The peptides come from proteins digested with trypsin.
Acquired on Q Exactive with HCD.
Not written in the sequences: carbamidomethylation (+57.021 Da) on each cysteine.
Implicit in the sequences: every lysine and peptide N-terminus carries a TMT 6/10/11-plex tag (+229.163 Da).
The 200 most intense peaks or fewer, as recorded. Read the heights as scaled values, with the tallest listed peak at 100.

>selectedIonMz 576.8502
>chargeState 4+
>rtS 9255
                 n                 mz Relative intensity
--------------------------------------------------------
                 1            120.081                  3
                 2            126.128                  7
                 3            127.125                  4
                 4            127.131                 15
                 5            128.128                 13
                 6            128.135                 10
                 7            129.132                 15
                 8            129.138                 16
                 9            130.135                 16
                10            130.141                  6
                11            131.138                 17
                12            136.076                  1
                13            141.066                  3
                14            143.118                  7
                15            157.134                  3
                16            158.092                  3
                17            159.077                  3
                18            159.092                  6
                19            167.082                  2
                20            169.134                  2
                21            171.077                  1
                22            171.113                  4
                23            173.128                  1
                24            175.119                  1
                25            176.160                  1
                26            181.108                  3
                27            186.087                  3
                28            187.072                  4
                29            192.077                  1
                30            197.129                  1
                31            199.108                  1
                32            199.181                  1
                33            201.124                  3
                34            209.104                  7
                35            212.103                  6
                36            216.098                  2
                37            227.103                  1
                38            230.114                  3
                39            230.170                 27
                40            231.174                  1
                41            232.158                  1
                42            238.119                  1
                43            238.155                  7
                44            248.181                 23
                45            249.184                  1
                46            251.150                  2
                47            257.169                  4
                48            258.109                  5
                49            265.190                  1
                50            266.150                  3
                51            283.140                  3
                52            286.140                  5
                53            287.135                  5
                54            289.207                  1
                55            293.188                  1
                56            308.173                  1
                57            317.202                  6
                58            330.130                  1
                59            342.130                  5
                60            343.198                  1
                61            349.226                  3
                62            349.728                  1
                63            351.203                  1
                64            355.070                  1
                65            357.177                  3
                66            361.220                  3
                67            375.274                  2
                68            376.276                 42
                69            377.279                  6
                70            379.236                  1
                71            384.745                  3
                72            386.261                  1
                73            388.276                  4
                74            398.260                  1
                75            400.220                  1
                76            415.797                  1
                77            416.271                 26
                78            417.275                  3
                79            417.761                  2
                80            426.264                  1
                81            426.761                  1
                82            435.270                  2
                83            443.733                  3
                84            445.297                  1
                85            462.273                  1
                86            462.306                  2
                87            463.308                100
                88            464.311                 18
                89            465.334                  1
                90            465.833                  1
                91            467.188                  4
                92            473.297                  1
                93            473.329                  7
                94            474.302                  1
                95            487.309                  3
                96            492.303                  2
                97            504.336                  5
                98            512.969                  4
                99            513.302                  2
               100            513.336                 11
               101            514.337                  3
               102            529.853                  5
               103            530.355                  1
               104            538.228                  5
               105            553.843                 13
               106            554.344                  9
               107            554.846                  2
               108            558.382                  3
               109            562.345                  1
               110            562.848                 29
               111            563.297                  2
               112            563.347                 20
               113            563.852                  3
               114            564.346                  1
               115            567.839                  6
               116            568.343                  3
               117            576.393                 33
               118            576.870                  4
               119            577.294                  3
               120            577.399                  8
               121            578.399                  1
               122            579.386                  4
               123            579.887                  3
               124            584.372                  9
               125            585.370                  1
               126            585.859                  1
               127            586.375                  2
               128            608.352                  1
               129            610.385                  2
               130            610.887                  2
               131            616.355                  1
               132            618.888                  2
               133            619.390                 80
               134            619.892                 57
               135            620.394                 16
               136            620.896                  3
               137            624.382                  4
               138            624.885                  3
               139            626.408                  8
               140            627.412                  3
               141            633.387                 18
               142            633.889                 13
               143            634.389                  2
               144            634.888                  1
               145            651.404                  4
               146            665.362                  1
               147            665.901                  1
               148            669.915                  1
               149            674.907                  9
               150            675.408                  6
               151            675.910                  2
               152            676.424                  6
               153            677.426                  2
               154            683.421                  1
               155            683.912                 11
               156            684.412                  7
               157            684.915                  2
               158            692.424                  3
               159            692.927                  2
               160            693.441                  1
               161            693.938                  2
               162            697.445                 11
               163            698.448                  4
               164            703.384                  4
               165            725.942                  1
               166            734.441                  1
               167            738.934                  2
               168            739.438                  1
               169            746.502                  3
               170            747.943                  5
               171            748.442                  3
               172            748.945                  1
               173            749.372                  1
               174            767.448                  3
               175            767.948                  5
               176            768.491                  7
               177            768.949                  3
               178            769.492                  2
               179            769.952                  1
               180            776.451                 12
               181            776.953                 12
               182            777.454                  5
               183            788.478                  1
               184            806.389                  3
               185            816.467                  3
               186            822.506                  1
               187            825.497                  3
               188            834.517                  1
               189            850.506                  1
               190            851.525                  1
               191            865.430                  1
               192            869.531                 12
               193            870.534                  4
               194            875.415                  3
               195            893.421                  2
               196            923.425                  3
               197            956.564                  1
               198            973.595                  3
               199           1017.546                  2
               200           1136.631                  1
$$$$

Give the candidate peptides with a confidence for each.
1) SVPLAATSM[+15.9949]LITQGLISK, 0.90

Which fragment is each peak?
376.276 → y1
463.308 → y2
232.158 → y2²⁺
746.502 → y5
674.907 → y10²⁺
317.202 → b1
416.271 → b2
626.408 → b4
697.445 → b5
869.531 → b7
956.564 → b8
445.297 → y2-H2O
558.382 → y3-H2O
665.901 → y10-H2O²⁺
398.260 → b2-H2O
851.525 → b7-H2O
289.207 → a1
388.276 → a2
287.135 → int TQG
343.198 → int ITQ
400.220 → int ITQG
230.170 → intact tag
126.128 → tag reporter
127.125 → tag reporter
127.131 → tag reporter
128.128 → tag reporter
128.135 → tag reporter
129.132 → tag reporter
129.138 → tag reporter
130.135 → tag reporter
130.141 → tag reporter
131.138 → tag reporter
231.174 → intact tag iso1
377.279 → y1 iso1
417.275 → b2 iso1
464.311 → y2 iso1
627.412 → b4 iso1
675.408 → y10²⁺ iso1
675.910 → y10²⁺ iso2
698.448 → b5 iso1
870.534 → b7 iso1